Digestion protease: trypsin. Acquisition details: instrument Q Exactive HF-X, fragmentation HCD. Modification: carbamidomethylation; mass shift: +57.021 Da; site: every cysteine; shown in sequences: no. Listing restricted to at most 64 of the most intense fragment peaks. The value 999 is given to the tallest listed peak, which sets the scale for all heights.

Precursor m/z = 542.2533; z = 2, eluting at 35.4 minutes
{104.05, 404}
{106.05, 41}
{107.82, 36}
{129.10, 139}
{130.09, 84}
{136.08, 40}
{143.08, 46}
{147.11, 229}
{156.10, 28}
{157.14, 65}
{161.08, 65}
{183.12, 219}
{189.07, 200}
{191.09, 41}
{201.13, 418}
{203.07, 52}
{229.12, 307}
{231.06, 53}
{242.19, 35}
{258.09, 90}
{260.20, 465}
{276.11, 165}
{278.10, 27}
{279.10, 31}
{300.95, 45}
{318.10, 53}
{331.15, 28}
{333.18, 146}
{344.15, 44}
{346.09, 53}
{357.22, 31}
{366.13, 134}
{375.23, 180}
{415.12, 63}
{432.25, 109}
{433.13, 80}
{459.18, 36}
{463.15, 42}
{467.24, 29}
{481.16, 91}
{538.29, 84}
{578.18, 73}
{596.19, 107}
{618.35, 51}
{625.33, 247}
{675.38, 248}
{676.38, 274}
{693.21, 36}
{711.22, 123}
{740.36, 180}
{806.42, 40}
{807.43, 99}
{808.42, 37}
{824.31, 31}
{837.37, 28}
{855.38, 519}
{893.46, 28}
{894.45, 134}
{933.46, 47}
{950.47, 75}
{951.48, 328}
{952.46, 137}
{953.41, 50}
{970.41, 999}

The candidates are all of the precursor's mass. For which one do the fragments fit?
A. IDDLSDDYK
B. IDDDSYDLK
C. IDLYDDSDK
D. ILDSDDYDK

B: IDDDSYDLK. Count the b and y ions that match: 6 for A, 12 for B, 4 for C and 2 for D.

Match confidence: 0.99
Matched peaks: [(147.11, "y1"), (260.20, "y2"), (375.23, "y3"), (538.29, "y4"), (625.33, "y5"), (740.36, "y6"), (855.38, "y7"), (970.41, "y8"), (229.12, "b2"), (344.15, "b3"), (459.18, "b4"), (824.31, "b7"), (129.10, "y1-18"), (130.09, "y1-17"), (242.19, "y2-18"), (357.22, "y3-18"), (837.37, "y7-18"), (201.13, "a2"), (203.07, "internal DS"), (231.06, "internal DD"), (279.10, "internal YD"), (318.10, "internal DDS"), (346.09, "internal DDD"), (366.13, "internal DSY"), (433.13, "internal DDDS"), (481.16, "internal DDSY"), (136.08, "immonium Y")]
Probably mixed in: MGSMGSVVGEK, charge 2, m/z 541.26; its peaks: b2 189.07, b3 276.11, y3 333.18, y4 432.25, y6 618.35, y7 675.38, y8 806.42